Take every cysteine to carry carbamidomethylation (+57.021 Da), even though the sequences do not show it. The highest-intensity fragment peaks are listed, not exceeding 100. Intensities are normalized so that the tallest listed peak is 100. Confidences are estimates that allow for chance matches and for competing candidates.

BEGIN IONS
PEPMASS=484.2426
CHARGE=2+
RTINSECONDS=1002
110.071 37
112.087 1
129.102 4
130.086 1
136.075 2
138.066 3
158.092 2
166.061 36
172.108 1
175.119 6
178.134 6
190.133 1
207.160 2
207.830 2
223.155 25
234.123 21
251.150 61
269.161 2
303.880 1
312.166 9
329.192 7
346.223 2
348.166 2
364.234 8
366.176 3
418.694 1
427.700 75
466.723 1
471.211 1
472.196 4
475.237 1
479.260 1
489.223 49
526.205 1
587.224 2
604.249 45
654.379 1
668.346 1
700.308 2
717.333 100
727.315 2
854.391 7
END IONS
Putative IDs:
- IHLDCPGR (prob. 0.99)
PTMs: only the fixed ones; Formula: C40H66N14O12S; Intensity explained: 84%; Backbone bonds with an ion: 6 of 7; Protein: Myosin-binding protein C, cardiac-type (MYBPC3, Q14896); Protein positions: 647-654; Taxon: Homo sapiens
Peak identities:
* 717.333 = y6
* 427.700 = y7(2+)
* 251.150 = b2
* 489.223 = y4
* 604.249 = y5
* 110.071 = immonium H
* 223.155 = a2
* 312.166 = y3-NH3
* 364.234 = b3
* 329.192 = y3
* 854.391 = y7
* 175.119 = y1
* 472.196 = y4-NH3
* 366.176 = internal-HLD
* 700.308 = y6-NH3
* 158.092 = y1-NH3
* 346.223 = b3-H2O
* 587.224 = y5-NH3
* 418.694 = y7-H2O(2+)
* 526.205 = internal-HLDC
* 471.211 = y4-H2O
* 479.260 = b4
* 475.237 = p-H2O(2+)
* 112.087 = immonium R-NH3

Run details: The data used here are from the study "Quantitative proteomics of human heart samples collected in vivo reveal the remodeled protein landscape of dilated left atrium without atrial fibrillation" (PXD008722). The sample under study is from Homo sapiens. Sample details: material: right atrium biopsy; clinical group: mitral valve regurgitation; fraction: 1. Proteins were digested with trypsin. These are HCD spectra acquired on Q Exactive.